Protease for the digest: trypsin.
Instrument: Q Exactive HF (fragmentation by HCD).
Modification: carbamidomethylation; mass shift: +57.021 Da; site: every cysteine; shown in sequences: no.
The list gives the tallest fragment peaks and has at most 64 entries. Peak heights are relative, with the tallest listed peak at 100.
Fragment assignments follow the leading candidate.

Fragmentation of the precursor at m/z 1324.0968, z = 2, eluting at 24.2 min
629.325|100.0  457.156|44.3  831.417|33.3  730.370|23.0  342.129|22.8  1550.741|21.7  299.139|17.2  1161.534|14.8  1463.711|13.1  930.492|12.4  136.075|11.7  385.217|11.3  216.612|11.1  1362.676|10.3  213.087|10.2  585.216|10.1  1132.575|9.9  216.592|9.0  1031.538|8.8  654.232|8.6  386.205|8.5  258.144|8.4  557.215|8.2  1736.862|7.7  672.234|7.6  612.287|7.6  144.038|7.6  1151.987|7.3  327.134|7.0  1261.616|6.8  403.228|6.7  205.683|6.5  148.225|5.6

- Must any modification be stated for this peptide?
  No, there is none to report.

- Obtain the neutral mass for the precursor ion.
  2646.179 Da, found by subtracting 1.00728 from the m/z and multiplying the difference by 2.

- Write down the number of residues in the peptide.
  Residue count: 24.

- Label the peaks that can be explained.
  136.075 [Y immonium], 213.087 [PD internal], 258.144 [y_2-NH3], 299.139 [a_2], 327.134 [b_2], 342.129 [PDE internal], 385.217 [y_3-H2O], 386.205 [y_3-NH3], 403.228 [y_3], 457.156 [PDED internal], 585.216 [PDEDGA internal], 612.287 [y_5-NH3], 629.325 [y_5], 730.370 [y_6], 831.417 [y_7], 930.492 [y_8], 1031.538 [y_9], 1132.575 [y_10], 1261.616 [y_11], 1362.676 [y_12], 1463.711 [y_13], 1550.741 [y_14], 1736.862 [y_16]

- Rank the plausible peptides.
  YYPDEDGASVSTTETTVTTPEQQK (prob. 0.99)

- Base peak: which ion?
  mz=629.325; ion=y_5; description=the last 5 residues (PEQQK), charge 1+